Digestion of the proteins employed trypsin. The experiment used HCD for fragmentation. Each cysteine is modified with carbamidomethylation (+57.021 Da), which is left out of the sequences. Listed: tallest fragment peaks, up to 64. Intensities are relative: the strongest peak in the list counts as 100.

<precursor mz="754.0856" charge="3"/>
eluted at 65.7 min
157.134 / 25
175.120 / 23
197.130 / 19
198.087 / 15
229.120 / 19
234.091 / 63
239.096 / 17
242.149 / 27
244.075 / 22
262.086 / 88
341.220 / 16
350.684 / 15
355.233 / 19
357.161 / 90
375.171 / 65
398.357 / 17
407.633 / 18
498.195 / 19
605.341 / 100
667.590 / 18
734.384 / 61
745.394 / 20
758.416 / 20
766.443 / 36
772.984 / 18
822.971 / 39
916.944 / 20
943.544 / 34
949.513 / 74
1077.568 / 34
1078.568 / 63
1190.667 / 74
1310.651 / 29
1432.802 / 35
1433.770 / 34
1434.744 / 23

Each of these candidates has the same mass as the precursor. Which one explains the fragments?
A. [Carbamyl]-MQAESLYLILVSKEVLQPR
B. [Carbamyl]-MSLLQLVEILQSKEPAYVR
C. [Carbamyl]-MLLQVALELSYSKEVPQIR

B fits best. The b and y ions that match come to 1 for A, 11 for B and 1 for C.

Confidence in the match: firm
Assignments: y1 175.120 | internal-VE 229.120 | a2 234.091 | internal-LQ 242.149 | b2-H2O 244.075 | b2 262.086 | internal-QLV 341.220 | internal-LLQ 355.233 | b3-H2O 357.161 | b3 375.171 | y5 605.341 | y6 734.384 | y14++ 822.971 | y16++ 943.544 | y8 949.513 | y9 1077.568 | y10 1190.667 | y12 1432.802